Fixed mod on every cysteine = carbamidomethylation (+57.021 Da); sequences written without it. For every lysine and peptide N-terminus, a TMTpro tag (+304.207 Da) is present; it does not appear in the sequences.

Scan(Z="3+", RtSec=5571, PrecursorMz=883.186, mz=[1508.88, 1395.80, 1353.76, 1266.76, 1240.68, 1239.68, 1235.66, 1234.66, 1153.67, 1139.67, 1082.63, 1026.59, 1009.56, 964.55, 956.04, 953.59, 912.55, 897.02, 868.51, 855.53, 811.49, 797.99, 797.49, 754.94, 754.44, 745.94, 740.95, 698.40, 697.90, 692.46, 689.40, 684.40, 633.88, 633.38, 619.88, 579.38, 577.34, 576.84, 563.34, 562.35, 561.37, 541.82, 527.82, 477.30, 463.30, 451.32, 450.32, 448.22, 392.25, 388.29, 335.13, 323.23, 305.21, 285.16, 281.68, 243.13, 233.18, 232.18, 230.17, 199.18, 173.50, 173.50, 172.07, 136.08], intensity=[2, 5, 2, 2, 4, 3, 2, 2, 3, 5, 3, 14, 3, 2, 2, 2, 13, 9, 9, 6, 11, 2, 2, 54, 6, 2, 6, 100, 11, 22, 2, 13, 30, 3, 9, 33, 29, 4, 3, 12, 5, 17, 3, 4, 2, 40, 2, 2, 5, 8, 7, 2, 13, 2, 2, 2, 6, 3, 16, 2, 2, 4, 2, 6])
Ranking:
1) SKEEALELINGYIQK	secure
Molecular formula: C101[13C]21H202N22[15N]6O35; Calculated monoisotopic mass: 2646.5414 Da; Explained intensity: 79%; Bond coverage: 13 of 14; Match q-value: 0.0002; Species: Rattus norvegicus; Observed mass: 2646.536 Da; Residues the ladder does not order: K2-E3
What each peak is: 698.40 = b7^2+, 754.94 = b8^2+, 451.32 = y1, 579.38 = y2, 633.88 = b6^2+, 577.34 = b5^2+, 692.46 = y3, 541.82 = b4^2+, 1026.59 = y6, 912.55 = y5, 305.21 = whole tag, 562.35 = y2-17, 811.49 = b9^2+, 897.02 = b11^2+, 868.51 = b10^2+, 335.13 = internal NGY, 136.08 = imm(Y), 855.53 = y4, 1139.67 = y7, 392.25 = b1, 561.37 = y2-18, 1395.80 = b7, 477.30 = b3^2+, 1082.63 = b4, 1153.67 = b5, 1009.56 = y6-17, 745.94 = b8-18^2+, 689.40 = b7-18^2+, 243.13 = internal LE, 448.22 = internal INGY, 285.16 = internal ING, 1266.76 = b6, 1508.88 = b8, 953.59 = b3, 281.68 = y2-17^2+, 172.07 = internal NG

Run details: Species of origin: Rattus norvegicus. Experimental condition: material: whole brain. The sample was digested using trypsin. The mass spectrometer used was Orbitrap Fusion, with HCD as the fragmentation method.